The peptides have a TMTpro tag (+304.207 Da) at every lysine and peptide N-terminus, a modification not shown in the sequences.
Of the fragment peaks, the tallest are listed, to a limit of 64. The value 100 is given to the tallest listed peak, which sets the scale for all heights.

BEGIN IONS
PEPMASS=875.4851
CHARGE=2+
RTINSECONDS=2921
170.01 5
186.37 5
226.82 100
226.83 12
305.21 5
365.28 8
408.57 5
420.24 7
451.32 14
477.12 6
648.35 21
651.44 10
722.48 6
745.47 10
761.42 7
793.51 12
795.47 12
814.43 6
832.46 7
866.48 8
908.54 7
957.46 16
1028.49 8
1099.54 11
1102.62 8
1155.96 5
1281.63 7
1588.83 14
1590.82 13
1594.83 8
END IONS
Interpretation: DIDGHDAASIK
Match confidence: 0.99
Modifications: only the fixed ones | Molecular formula: C63[13C]14H126N16[15N]4O25 | Theoretical neutral mass: 1748.9554 Da | Mass error: +0.1 ppm | Cleavages seen: 7 of 10 | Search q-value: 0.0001 | Precursor neutral mass: 1748.956 Da | Stretches of unproven order: I2-D3, G4-H5, S9-I10
Identified fragments:
mz,ion
305.21,cleaved tag
420.24,b1
451.32,y1
648.35,b3
651.44,y3
722.48,y4
793.51,y5
866.48,p-H2O(2+)
908.54,y6
957.46,b6
1028.49,b7
1099.54,b8
1102.62,y8
1281.63,b10-H2O

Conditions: Digestion protease: trypsin. Spectra were acquired on Orbitrap Fusion Lumos.